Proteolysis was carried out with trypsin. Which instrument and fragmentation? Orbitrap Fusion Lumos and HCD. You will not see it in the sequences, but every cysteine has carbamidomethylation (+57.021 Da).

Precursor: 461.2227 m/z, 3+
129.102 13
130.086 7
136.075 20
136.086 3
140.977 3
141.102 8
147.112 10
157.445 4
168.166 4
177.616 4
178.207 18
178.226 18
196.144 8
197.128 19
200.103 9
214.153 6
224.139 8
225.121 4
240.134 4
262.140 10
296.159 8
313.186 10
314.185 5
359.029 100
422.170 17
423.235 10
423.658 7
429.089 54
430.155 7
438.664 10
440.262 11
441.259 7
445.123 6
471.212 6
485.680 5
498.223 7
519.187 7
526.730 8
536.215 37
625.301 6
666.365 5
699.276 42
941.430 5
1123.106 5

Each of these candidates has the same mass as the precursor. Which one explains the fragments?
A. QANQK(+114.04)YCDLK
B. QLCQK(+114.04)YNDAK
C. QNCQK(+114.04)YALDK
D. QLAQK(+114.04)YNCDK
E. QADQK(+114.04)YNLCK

QLAQK(+114.04)YNCDK, listed as D.

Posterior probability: 0.99
Labelled peaks: y1-H2O = 129.10, y1-NH3 = 130.09, imm(Y) = 136.08, y1 = 147.11, a2 = 214.15, b2-H2O = 224.14, b2-NH3 = 225.12, y2 = 262.14, b3-NH3 = 296.16, b3 = 313.19, y3 = 422.17, b4-H2O = 423.24, y6++ = 471.21, y4-NH3 = 519.19, y7-NH3++ = 526.73, y4 = 536.22, b5-NH3 = 666.37, y5 = 699.28